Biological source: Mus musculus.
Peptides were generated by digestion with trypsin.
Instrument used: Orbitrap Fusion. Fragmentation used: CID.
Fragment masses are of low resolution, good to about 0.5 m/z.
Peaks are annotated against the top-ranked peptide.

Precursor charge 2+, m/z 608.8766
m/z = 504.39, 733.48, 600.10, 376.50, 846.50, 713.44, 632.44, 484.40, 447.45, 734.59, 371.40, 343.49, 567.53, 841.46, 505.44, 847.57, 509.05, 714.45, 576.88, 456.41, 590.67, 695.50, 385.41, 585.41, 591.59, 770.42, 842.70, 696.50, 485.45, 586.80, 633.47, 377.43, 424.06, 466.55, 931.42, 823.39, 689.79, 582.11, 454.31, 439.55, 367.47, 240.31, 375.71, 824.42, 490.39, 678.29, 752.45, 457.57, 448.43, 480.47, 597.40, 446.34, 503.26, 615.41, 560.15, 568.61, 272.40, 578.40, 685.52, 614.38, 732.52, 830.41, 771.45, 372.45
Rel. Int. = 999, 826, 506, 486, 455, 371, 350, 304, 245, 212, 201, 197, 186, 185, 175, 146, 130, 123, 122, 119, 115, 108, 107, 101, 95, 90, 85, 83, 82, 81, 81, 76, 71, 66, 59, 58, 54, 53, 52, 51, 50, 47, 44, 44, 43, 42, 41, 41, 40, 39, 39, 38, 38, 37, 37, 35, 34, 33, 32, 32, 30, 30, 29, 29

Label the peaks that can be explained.
376.50,y(1)+ +K[+229.1629]
447.45,y(2)+ +A
504.39,y(3)+ +G
632.44,y(4)+ +Q
733.48,y(5)+ +T
846.50,y(6)+ +I
480.47,y(7)++ +I
509.05,y(8)++ +G
371.40,b(4)+
484.40,b(5)+ +I
585.41,b(6)+ +T
713.44,b(7)+ +Q
770.42,b(8)+ +G
841.46,b(9)+ +A
614.38,y(4)-H2O+
615.41,y(4)-NH3+
240.31,b(3)-H2O+
695.50,b(7)-H2O+
752.45,b(8)-H2O+
456.41,a(5)+
600.10,p-H2O++
372.45,b(4)+ 13C
377.43,y(1)+ 13C
448.43,y(2)+ 13C
485.45,b(5)+ 13C
505.44,y(3)+ 13C
633.47,y(4)+ 13C
714.45,b(7)+ 13C
734.59,y(5)+ 13C
771.45,b(8)+ 13C
847.57,y(6)+ 13C

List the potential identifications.
- VTGIITQGAK[+229.1629] (prob. 99%)